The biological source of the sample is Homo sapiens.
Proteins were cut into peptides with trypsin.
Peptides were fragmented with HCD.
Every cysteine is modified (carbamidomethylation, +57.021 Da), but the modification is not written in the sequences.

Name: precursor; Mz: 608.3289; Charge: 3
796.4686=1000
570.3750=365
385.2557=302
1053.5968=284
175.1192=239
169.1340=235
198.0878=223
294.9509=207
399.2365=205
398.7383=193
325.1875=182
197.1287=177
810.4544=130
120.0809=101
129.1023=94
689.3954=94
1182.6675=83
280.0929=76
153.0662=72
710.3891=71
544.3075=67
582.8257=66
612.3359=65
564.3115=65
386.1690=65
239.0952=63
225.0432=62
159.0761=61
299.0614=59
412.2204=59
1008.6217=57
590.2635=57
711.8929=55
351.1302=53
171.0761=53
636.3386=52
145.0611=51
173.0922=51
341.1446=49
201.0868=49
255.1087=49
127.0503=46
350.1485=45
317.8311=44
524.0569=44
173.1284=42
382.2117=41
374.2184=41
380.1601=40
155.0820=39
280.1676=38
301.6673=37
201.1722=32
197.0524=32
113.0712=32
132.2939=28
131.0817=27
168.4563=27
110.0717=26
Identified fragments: 175.1192 -> y1 +R | 385.2557 -> y3 +PL | 570.3750 -> y5 +GK | 796.4686 -> y7 +PE | 398.7383 -> y7++ | 1053.5968 -> y10 +GSI | 689.3954 -> y13++ +PVQ | 582.8257 -> y11-NH3++ | 159.0761 -> a2 | 127.0503 -> internal GS-H2O | 145.0611 -> internal GS | 169.1340 -> internal PV-CO | 197.1287 -> internal PV | 325.1875 -> internal PVQ | 382.2117 -> internal PVQG | 412.2204 -> internal PEGK
Suggested sequence: (ac)-GSASTPVQGSIPEGKPLR [90%]
Elemental formula: C78H131N23O27
Share of listed intensity explained: 55%
Backbone bonds with an ion: 6 of 17
Protein's organism: Homo sapiens
Order not shown by the fragments: G1-T5, P6-Q8, G9-I11, P12-E13, G14-K15, P16-L17